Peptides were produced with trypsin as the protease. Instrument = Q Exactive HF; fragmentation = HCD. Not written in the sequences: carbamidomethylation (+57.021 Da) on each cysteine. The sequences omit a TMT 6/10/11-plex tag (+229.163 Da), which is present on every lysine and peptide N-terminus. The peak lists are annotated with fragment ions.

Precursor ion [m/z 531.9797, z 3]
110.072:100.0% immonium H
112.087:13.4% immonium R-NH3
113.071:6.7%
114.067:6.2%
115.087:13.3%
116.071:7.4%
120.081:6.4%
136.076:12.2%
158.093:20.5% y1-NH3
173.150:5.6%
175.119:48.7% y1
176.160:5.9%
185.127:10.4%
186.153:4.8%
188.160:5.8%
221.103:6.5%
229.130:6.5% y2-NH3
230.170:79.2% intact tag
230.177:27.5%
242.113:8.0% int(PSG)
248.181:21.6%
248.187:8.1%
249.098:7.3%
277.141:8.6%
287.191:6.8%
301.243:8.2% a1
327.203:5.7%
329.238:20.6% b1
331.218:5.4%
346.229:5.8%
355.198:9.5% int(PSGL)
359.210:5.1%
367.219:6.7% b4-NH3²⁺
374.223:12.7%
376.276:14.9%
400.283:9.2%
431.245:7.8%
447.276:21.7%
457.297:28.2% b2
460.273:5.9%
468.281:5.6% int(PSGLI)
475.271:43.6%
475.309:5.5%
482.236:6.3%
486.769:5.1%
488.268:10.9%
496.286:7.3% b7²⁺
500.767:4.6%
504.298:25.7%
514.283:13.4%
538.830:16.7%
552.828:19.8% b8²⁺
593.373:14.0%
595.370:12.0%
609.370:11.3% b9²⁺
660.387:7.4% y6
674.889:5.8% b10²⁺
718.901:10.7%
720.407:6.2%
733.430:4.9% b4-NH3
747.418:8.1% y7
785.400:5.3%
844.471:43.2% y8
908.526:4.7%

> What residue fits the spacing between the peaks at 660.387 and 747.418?
Measured gap 87.031 versus residue mass 87.032: a match to serine (S).

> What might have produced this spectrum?
VQHRPSGLIMAR
Match confidence: near certain, 99%